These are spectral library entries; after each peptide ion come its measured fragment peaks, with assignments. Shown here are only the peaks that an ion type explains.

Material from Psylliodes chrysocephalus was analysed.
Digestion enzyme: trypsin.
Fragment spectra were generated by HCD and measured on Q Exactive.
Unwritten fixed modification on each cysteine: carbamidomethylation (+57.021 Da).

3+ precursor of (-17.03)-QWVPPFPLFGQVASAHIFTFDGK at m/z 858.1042
183.149 4 int PL-CO
186.124 2 y(2)-H2O
195.112 3 int PP
204.134 22 y(2)
211.144 5 int PL
217.133 7 int PF-CO
245.129 5 int PF
298.118 7 b(2)
319.162 5 y(3)
342.181 18 int PPF
358.214 3 int FPL
369.191 3 a(3)
397.187 6 b(3)
466.231 4 y(4)
482.747 8 y(8)++
543.292 3 int PLFGQ
552.320 4 int PPFPL
561.782 3 y(10)++
567.276 7 y(5)
597.301 2 y(11)++
642.364 2 int PLFGQV
699.389 4 int PPFPLF
714.346 17 y(6)
726.047 100 y(20)+++
739.376 3 y(14)++
812.908 7 y(15)++
827.428 10 y(7)
869.446 3 y(16)++
917.978 27 y(17)++
964.487 9 y(8)
991.505 5 y(18)++
1035.528 4 y(9)
1040.038 8 y(19)++
1088.568 23 y(20)++
1122.559 8 y(10)
1193.595 9 y(11)
1292.663 4 y(12)
1477.758 4 y(14)
ID confidence: very strong, 99%

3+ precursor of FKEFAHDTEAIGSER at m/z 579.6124
120.081 58 imm(F)
175.119 36 y(1)
242.151 11 int AIG
276.171 31 b(2)
438.202 10 b(7)++
448.215 100 y(4)
557.756 29 y(10)++
561.305 63 y(5)
588.767 13 b(10)++
632.334 42 y(6)
666.813 9 y(12)++
667.318 9 y(12)++ isotope
722.327 41 y(13)-H2O++
731.339 47 y(13)++
761.379 15 y(7)
795.381 15 y(14)++
862.420 29 y(8)
977.458 27 y(9)
ID confidence: very strong, 99%